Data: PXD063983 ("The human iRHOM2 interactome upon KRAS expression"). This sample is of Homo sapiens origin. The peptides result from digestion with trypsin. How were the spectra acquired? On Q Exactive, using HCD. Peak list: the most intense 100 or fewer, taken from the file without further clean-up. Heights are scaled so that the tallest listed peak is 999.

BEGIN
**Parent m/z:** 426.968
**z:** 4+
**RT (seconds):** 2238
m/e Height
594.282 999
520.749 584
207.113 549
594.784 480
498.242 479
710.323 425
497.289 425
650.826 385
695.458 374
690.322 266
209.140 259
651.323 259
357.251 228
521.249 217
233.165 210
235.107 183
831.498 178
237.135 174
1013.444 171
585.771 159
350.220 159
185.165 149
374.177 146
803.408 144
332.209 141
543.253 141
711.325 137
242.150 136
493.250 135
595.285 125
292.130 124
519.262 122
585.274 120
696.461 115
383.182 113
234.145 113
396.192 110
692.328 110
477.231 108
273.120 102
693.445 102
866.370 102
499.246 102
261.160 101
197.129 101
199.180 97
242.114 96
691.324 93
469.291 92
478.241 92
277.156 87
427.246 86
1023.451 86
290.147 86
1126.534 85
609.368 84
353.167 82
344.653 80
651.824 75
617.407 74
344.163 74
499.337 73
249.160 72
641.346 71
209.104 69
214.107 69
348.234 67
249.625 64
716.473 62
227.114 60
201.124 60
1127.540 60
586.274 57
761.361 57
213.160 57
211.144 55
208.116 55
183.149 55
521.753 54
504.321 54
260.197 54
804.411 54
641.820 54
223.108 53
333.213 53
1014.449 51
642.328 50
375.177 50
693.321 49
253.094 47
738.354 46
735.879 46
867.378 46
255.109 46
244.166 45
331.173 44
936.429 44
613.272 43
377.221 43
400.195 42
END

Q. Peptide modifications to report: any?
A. No modifications to list.

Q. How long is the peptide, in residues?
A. 15 residues.

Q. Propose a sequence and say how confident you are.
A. YAGLLFSSRPDAHDR
Chance of being right: 0.99

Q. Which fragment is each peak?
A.
ion	m/z
a2	207.113
a2+i	208.116
y3^2	214.107
b2	235.107
int(AGL)	242.150
y4^2	249.625
y2-NH3	273.120
y2	290.147
b3	292.130
int(SSR)	331.173
y8^2	477.231
int(FSSR)	478.241
y4	498.242
y4+i	499.246
y9^2	520.749
y9^2+i	521.249
y9^2+2i	521.753
y10-H2O^2	585.274
y10-NH3^2	585.771
y10-NH3^2+i	586.274
y10^2	594.282
y10^2+i	594.784
y10^2+2i	595.285
y5	613.272
y11-H2O^2	641.820
y11-H2O^2+i	642.328
y11^2	650.826
y11^2+i	651.323
y11^2+2i	651.824
y6	710.323
y6+i	711.325
y13^2	735.879
y8-NH3	936.429

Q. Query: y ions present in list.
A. y2, y3, y4, y5, y6, y8, y9, y10, y11 and y13.

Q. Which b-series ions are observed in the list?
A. b2 and b3.

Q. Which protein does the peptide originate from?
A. DNA polymerase delta catalytic subunit (POLD1, P28340), residues 809 to 823.

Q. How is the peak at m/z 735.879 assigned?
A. m/z: 735.879 | Ion: y13^2 | Description: the last 13 residues (GLLFSSRPDAHDR), charge 2+